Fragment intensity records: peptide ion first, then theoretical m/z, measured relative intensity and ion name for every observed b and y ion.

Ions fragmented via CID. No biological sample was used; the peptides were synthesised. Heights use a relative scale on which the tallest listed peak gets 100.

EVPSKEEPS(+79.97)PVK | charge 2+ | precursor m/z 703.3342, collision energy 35
343.234	5	y3
497.236	1	y8²⁺
510.232	3	y4
540.752	37	y9²⁺
541.298	3	b5
580.747	7	b10²⁺
589.279	100	y10²⁺
607.285	23	y5
630.281	4	b11²⁺
638.813	21	y11²⁺
736.328	2	y6
799.383	8	b7
865.370	3	y7
993.465	1	y8
1080.497	2	y9
1177.550	10	y10
1259.556	2	b11

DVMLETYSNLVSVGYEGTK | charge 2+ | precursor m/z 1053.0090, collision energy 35
305.182	2	y3
434.225	4	y4
459.227	2	b4
588.270	3	b5
597.288	9	y5
654.309	100	y6
689.317	3	b6
753.378	19	y7
823.899	2	y15²⁺
840.410	96	y8
852.381	3	b7
880.441	3	y16²⁺
939.478	29	y9
945.961	3	y17²⁺
995.496	2	y18²⁺
1166.605	31	y11
1253.637	19	y12
1265.608	47	b11
1352.640	8	b12
1416.701	16	y13
1451.709	22	b13
1508.730	5	b14
1517.748	7	y14
1646.791	4	y15
1671.793	4	b15
1800.836	3	b16
1857.858	1	b17

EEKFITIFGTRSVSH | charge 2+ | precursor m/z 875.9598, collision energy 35
342.177	2	y3
387.187	4	b3
429.209	5	y4
502.270	4	y9²⁺
504.774	1	b8²⁺
533.284	2	b9²⁺
534.256	18	b4
552.793	3	y10²⁺
583.808	4	b10²⁺
585.310	15	y5
609.336	5	y11²⁺
647.340	23	b5
661.859	6	b11²⁺
682.870	9	y12²⁺
686.358	19	y6
705.375	11	b12²⁺
743.379	69	y7
746.917	47	y13²⁺
748.388	12	b6
754.909	7	b13²⁺
798.425	49	b14²⁺
811.438	37	y14²⁺
861.472	18	b7
890.448	83	y8
1003.532	38	y9
1008.540	18	b8
1065.562	3	b9
1104.580	100	y10
1166.609	5	b10
1217.664	44	y11
1322.710	9	b11
1364.732	25	y12
1409.742	6	b12
1508.811	43	b13
1595.843	31	b14

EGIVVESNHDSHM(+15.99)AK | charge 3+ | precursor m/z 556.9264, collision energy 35
295.142	2	y5²⁺
300.155	2	b3
478.206	3	y8²⁺
521.722	17	y9²⁺
586.243	77	y10²⁺
627.335	3	b6
635.778	100	y11²⁺
685.312	41	y12²⁺
741.854	3	y13²⁺
761.833	1	b14²⁺

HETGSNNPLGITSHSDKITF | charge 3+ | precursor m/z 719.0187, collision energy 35
267.109	20	b2
368.156	1	b3
370.652	6	b7²⁺
380.218	4	y3
419.178	15	b8²⁺
424.219	3	y7²⁺
425.178	3	b4
467.735	4	y8²⁺
475.720	5	b9²⁺
504.231	10	b10²⁺
508.313	4	y4
512.210	2	b5
518.259	3	y9²⁺
560.773	7	b11²⁺
574.801	17	y10²⁺
603.312	14	y11²⁺
611.297	9	b12²⁺
623.340	7	y5
626.253	11	b6
654.813	26	b13²⁺
659.854	38	y12²⁺
708.380	14	y13²⁺
710.372	47	y6
723.342	3	b14²⁺
740.296	24	b7
765.402	5	y14²⁺
766.858	6	b15²⁺
822.423	5	y15²⁺
824.372	21	b16²⁺
837.349	4	b8
847.431	9	y7
865.939	7	y16²⁺
888.419	34	b17²⁺
894.450	15	y17²⁺
934.463	14	y8
944.974	100	y18²⁺
950.433	6	b9
995.485	6	b19²⁺
1007.454	12	b10
1009.495	23	y19²⁺
1035.510	11	y9
1120.538	5	b11
1148.595	2	y10
1205.616	10	y11
1221.586	4	b12

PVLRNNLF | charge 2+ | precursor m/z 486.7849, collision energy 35
166.086	28	y1
197.128	10	b2
279.170	4	y2
310.213	3	b3
347.703	24	b6²⁺
404.245	100	b7²⁺
466.314	6	b4
580.357	3	b5
663.357	6	y5
694.399	22	b6
776.441	35	y6
807.484	47	b7
875.510	4	y7

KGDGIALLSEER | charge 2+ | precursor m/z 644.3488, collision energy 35
301.151	20	b3
304.162	52	y2
358.172	4	b4
409.224	2	y7²⁺
433.204	4	y3
471.256	27	b5
492.772	1	b10²⁺
494.277	2	y9²⁺
520.236	40	y4
542.293	13	b6
551.791	3	y10²⁺
557.293	2	b11²⁺
580.301	2	y11²⁺
633.320	39	y5
655.377	8	b7
746.404	40	y6
768.461	26	b8
817.441	100	y7
855.493	5	b9
930.525	10	y8
984.536	45	b10
987.547	59	y9
1102.574	14	y10
1113.579	12	b11
1159.595	52	y11

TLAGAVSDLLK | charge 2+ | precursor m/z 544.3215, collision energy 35
215.139	23	b2
260.197	1	y2
286.176	7	b3
343.198	2	b4
373.281	2	y3
414.235	8	b5
437.256	6	y9²⁺
488.308	6	y4
493.798	2	y10²⁺
513.303	8	b6
575.340	19	y5
600.335	2	b7
674.408	26	y6
745.445	7	y7
802.467	29	y8
828.446	1	b9
873.504	100	y9
941.530	4	b10

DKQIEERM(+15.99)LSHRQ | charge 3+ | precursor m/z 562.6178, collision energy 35
244.129	12	b2
372.188	14	b3
440.236	9	y3
450.233	3	b7²⁺
472.248	16	y7²⁺
485.272	7	b4
523.750	5	b8²⁺
527.268	24	y4
536.769	47	y8²⁺
580.292	3	b9²⁺
601.291	33	y9²⁺
614.314	9	b5
623.808	3	b10²⁺
640.353	5	y5
657.833	74	y10²⁺
721.862	100	y11²⁺
743.357	2	b6
770.388	5	b12²⁺
787.388	2	y6